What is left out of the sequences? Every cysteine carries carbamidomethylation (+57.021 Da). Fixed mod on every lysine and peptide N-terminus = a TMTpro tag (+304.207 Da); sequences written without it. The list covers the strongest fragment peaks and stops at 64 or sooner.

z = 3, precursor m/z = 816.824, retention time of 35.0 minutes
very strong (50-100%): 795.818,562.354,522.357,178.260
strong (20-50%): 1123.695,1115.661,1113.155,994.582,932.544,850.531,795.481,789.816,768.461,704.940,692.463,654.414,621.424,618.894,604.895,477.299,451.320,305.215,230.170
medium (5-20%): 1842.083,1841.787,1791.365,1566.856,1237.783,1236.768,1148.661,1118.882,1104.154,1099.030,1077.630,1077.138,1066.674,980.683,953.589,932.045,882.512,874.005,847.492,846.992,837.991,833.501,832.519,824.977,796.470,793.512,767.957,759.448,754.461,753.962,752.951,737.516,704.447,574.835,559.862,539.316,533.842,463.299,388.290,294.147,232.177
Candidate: KSEIGIAM[Oxidation]GSGTAVAK
Confidence: 90%
PTMs: oxidation on M8; Explained intensity: 49%; Cleavages seen: 13 of 15; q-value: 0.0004; Taxon: Mus musculus; Neutral mass: 2447.450 Da
Labelled peaks:
* 305.215 = cleaved tag
* 451.320 = y1
* 477.299 = b3 2+
* 522.357 = y2
* 533.842 = b4 2+
* 562.354 = b5 2+
* 618.894 = b6 2+
* 621.424 = y3
* 654.414 = b7 2+
* 692.463 = y4
* 737.516 = b1
* 793.512 = y5
* 795.481 = precursor-CH4SO 3+
* 795.818 = precursor-CH4SO 3+ iso1
* 832.519 = y6-H2O
* 833.501 = y6-NH3
* 850.531 = y6
* 953.589 = b3
* 994.582 = y8
* 1066.674 = b4
* 1123.695 = b5
* 1148.661 = y10-CH4SO

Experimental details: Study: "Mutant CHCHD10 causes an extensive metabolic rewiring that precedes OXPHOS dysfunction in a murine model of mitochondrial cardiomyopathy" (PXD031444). Sample organism: Mus musculus. Conditions of this sample: material: heart. The proteins underwent trypsin digestion. Instrument and fragmentation method: Orbitrap Fusion Lumos, HCD.